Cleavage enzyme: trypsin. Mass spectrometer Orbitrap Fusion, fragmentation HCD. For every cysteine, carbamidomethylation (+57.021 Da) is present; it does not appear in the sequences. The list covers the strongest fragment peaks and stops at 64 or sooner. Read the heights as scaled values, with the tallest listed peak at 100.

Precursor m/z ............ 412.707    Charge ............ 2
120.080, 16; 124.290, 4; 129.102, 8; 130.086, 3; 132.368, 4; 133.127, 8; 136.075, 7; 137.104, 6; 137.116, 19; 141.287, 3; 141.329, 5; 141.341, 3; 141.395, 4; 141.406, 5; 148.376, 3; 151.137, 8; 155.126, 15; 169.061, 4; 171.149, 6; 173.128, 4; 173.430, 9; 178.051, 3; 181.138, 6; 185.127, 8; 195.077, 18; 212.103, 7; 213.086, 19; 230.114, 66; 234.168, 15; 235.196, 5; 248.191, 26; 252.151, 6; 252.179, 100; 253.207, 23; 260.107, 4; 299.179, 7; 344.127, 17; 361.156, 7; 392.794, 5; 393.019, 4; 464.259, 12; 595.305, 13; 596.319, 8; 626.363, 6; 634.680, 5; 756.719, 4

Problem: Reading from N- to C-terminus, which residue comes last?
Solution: Lysine, K.

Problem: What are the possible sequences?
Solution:
* TQMPDPK(+8.01), 95%

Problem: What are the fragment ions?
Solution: 155.126: y1; 252.179: y2; 464.259: y4; 595.305: y5; 230.114: b2; 361.156: b3; 137.116: y1-18; 234.168: y2-18; 212.103: b2-18; 213.086: b2-17; 344.127: b3-17; 260.107: internal QM

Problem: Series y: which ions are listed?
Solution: y1, y2, y4 and y5.

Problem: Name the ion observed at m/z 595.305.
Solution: You are looking at y5 at m/z 595.305, which corresponds to the last 5 residues (MPDPK), charge 1+.